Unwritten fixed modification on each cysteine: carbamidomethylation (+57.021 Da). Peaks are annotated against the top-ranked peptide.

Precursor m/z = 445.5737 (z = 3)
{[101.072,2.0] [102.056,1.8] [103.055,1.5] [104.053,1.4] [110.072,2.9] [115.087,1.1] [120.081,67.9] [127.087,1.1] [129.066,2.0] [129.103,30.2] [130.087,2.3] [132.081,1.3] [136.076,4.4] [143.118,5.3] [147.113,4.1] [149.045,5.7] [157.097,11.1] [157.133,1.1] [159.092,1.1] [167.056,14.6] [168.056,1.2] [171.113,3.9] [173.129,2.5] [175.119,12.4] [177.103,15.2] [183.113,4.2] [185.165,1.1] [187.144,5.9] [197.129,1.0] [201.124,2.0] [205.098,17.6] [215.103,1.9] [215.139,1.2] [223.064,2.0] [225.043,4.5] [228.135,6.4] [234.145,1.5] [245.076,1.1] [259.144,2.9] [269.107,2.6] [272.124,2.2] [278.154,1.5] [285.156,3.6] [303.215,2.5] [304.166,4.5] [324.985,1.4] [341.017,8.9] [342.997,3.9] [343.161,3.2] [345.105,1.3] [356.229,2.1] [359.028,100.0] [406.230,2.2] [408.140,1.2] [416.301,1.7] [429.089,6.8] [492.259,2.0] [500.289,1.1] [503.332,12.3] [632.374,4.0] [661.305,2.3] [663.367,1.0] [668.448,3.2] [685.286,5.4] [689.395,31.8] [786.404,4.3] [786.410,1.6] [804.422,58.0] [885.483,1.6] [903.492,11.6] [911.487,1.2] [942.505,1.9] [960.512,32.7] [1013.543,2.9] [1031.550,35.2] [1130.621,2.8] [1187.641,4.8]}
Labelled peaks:
  175.119 y1
  303.215 y2
  416.301 y3
  503.332 y4
  632.374 y5
  689.395 y6
  804.422 y7
  903.492 y8
  960.512 y9
  1031.550 y10
  1130.621 y11
  1187.641 y12
  205.098 b2
  304.166 b3
  786.410 y7-H2O
  885.483 y8-H2O
  942.505 y9-H2O
  1013.543 y10-H2O
  177.103 a2
  101.072 internal AG-CO
  129.066 internal AG
  129.103 internal GV-CO
  143.118 internal VA-CO
  157.097 internal GV
  171.113 internal VA
  173.129 internal SL-CO
  183.113 internal SL-H2O
  201.124 internal SL
  215.103 internal VD
  228.135 internal GVA
  272.124 internal GVD
  285.156 internal GVAG
  343.161 internal AGVD
  102.056 immonium E
  120.081 immonium F
Putative peptide: FGVAGVDGESLKR
Assignment confidence: 99%
Formula: C58H95N17O19
Theoretical neutral mass: 1333.6990 Da
Cleavages seen: 12 of 12
Organism: Trypanosoma brucei
Neutral mass: 1333.699 Da
Residues whose order the peaks leave open: none

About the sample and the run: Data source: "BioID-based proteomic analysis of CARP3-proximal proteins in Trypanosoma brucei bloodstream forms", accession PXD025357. The sample is from Trypanosoma brucei. Sample details: material: cells; time: bloodstream form. Protein digestion was performed with trypsin. Measured on Q Exactive. Processing: isotope clusters collapsed and converted to charge 1; other peaks left as measured.